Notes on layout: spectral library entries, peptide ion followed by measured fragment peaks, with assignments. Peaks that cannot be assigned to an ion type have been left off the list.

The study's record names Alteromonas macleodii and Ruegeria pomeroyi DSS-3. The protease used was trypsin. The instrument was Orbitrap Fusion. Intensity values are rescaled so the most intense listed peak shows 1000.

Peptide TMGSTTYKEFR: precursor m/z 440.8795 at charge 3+
<pre>
[158.092 90] <y1-NH3>
[161.074 63] <internal MG-CO>
[171.076 65] <internal ST-H2O>
[175.119 578] <y1>
[185.092 243] <internal TT-H2O>
[189.069 87] <internal MG>
[189.087 60] <internal ST>
[203.102 377] <internal TT>
[205.100 1000] <a2>
[233.095 119] <b2>
[237.123 146] <internal TY-CO>
[247.108 46] <internal TY-H2O>
[249.123 344] <internal EF-CO>
[265.117 51] <internal TY>
[277.118 205] <internal EF>
[290.165 42] <y4^2>
[292.165 95] <internal YK>
[305.160 59] <y2-NH3>
[322.187 981] <y2>
[371.696 87] <y5^2>
[413.217 68] <y6-H2O^2>
[422.221 242] <y6^2>
[433.218 76] <y3-H2O>
[434.203 55] <y3-NH3>
[451.230 575] <y3>
[463.740 103] <y7-H2O^2>
[472.746 232] <y7^2>
[516.261 162] <y8^2>
[535.767 145] <y9-H2O^2>
[544.772 723] <y9^2>
[562.301 68] <y4-NH3>
[579.324 811] <y4>
[610.291 134] <y10^2>
[725.361 67] <y5-NH3>
[742.386 844] <y5>
[826.409 52] <y6-NH3>
[843.435 582] <y6>
[944.482 215] <y7>
[1031.515 47] <y8>
[1088.538 119] <y9>
</pre>
Estimated confidence: 0.99

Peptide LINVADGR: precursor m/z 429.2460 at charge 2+
<pre>
[157.108 18] <y1-H2O>
[158.092 111] <y1-NH3>
[159.077 15] <internal AD-CO>
[171.113 28] <internal VA>
[175.119 241] <y1>
[186.123 130] <internal NV-CO>
[187.072 21] <internal AD>
[199.180 786] <a2>
[214.118 71] <internal NV>
[215.114 47] <y2-NH3>
[227.175 165] <b2>
[228.134 68] <internal IN>
[232.140 707] <y2>
[285.155 29] <internal NVA>
[327.203 12] <internal INV>
[330.140 37] <y3-NH3>
[341.218 104] <b3>
[347.167 78] <y3>
[400.180 13] <internal NVAD>
[401.176 44] <y4-NH3>
[418.204 260] <y4>
[517.272 192] <y5>
[614.288 182] <y6-NH3>
[631.314 1000] <y6>
[727.372 47] <y7-NH3>
[744.399 118] <y7>
</pre>
Estimated confidence: 0.99

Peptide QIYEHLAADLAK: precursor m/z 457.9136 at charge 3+
<pre>
[157.133 204] <internal LA-CO>
[159.076 87] <internal AD-CO>
[185.128 196] <internal LA>
[187.071 153] <internal AD>
[200.139 126] <y2-H2O>
[201.123 230] <y2-NH3>
[214.155 348] <a2>
[218.150 660] <y2>
[223.155 192] <internal HL-CO>
[224.139 266] <b2-H2O>
[225.123 91] <b2-NH3>
[229.118 88] <internal DL>
[242.150 111] <b2>
[249.098 444] <internal EH-H2O>
[251.150 276] <internal HL>
[258.108 370] <internal AAD>
[265.118 181] <internal YE-CO>
[267.108 336] <internal EH>
[293.112 95] <internal YE>
[300.155 278] <internal ADL>
[322.187 117] <internal HLA>
[327.155 560] <b5-H2O^2>
[331.234 504] <y3>
[362.183 131] <internal EHL-H2O>
[371.192 377] <internal LAAD>
[380.192 117] <internal EHL>
[383.697 234] <b6-H2O^2>
[387.201 203] <b3-H2O>
[393.224 74] <internal HLAA>
[412.161 139] <internal YEH-H2O>
[419.216 246] <b7-H2O^2>
[419.744 585] <y8^2>
[430.172 533] <internal YEH>
[446.257 341] <y4>
[454.735 78] <b8-H2O^2>
[475.259 185] <y9-H2O^2>
[484.268 127] <y9^2>
[512.248 757] <b9-H2O^2>
[516.241 550] <b4-H2O>
[543.256 159] <internal IYEH>
[565.795 242] <y10^2>
[588.335 1000] <y6>
[653.302 476] <b5-H2O>
[654.294 341] <b5-NH3>
[701.418 603] <y7>
[767.375 116] <b6-NH3>
[1023.491 126] <b9-H2O>
[1024.479 166] <b9-NH3>
</pre>
Estimated confidence: 0.99

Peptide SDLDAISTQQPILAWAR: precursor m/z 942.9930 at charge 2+
<pre>
[157.133 35] <internal AI-CO>
[173.128 26] <internal IS-CO>
[175.071 30] <a2>
[175.119 179] <y1>
[183.112 33] <internal IS-H2O>
[183.149 38] <internal PI-CO>
[185.128 36] <internal AI>
[187.071 69] <internal DA>
[201.123 108] <internal IS>
[203.066 89] <b2>
[211.144 33] <internal PI>
[226.118 39] <internal QP>
[229.116 90] <internal DL>
[246.156 250] <y2>
[254.149 33] <internal AIS-H2O>
[257.124 30] <internal QQ>
[272.160 50] <internal AIS>
[298.139 36] <b3-H2O>
[300.155 159] <internal LDA>
[316.150 81] <b3>
[339.203 32] <internal QPI>
[344.144 67] <internal DLD>
[387.189 63] <internal DAIS>
[413.165 82] <b4-H2O>
[415.183 43] <internal DLDA>
[431.177 172] <b4>
[432.235 159] <y3>
[474.219 96] <a5>
[484.204 152] <b5-H2O>
[502.214 395] <b5>
[503.272 189] <y4>
[587.306 51] <a6>
[597.283 51] <b6-H2O>
[615.296 87] <b6>
[616.360 97] <y5>
[702.326 28] <b7>
[826.492 614] <y7>
[937.524 32] <y8-NH3>
[954.550 271] <y8>
[1065.580 50] <y9-NH3>
[1082.612 219] <y9>
[1156.553 36] <b11>
[1183.661 231] <y10>
[1252.673 37] <y11-H2O>
[1253.665 58] <y11-NH3>
[1270.689 1000] <y11>
[1383.772 215] <y12>
[1454.821 81] <y13>
[1569.835 47] <y14>
</pre>
Estimated confidence: 0.99

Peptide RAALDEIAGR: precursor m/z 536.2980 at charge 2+
<pre>
[157.108 189] <y1-H2O>
[158.092 369] <y1-NH3>
[175.119 1000] <y1>
[211.119 92] <b2-NH3>
[215.114 234] <y2-NH3>
[232.140 72] <y2>
[286.151 221] <y3-NH3>
[303.178 89] <y3>
[412.266 92] <b4>
[416.262 275] <y4>
[510.267 232] <b5-NH3>
[527.293 747] <b5>
[527.786 977] <p-NH3^2>
[545.305 623] <y5>
[628.337 75] <a6>
[639.311 105] <b6-NH3>
[656.336 513] <b6>
[660.329 300] <y6>
[741.421 34] <a7>
[769.418 175] <b7>
[773.419 70] <y7>
[812.462 65] <a8>
[840.459 178] <b8>
[844.454 236] <y8>
[897.477 148] <b9>
[915.488 372] <y9>
</pre>
Estimated confidence: 0.99

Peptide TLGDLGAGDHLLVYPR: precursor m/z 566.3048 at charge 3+
<pre>
[158.092 12] <y1-NH3>
[171.113 39] <internal LG>
[173.055 11] <internal GD>
[175.119 78] <y1>
[187.144 1000] <a2>
[197.128 16] <b2-H2O>
[201.123 26] <internal DL-CO>
[215.139 150] <b2>
[223.155 12] <internal HL-CO>
[229.116 13] <internal DL>
[251.150 26] <internal HL>
[253.094 15] <internal DH>
[254.149 14] <b3-H2O>
[255.145 73] <y2-NH3>
[272.172 133] <y2>
[286.139 65] <internal LGD>
[301.114 31] <internal GAGD>
[310.114 31] <internal GDH>
[343.161 32] <internal GDLG>
[369.176 28] <b4-H2O>
[387.185 19] <b4>
[418.209 25] <y3-NH3>
[423.199 17] <internal GDHL>
[435.235 197] <y3>
[449.269 54] <y7^2>
[534.303 130] <y4>
[570.811 51] <y10^2>
[599.321 160] <y11^2>
[646.856 15] <y12-H2O^2>
[647.387 235] <y5>
[655.863 117] <y12^2>
[732.883 22] <y14-H2O^2>
[733.384 22] <y14-H2O^2 M+1>
[741.887 172] <y14^2>
[760.470 147] <y6>
[897.528 118] <y7>
[1012.555 37] <y8>
[1069.578 110] <y9>
[1140.614 42] <y10>
[1197.636 96] <y11>
</pre>
Estimated confidence: 0.99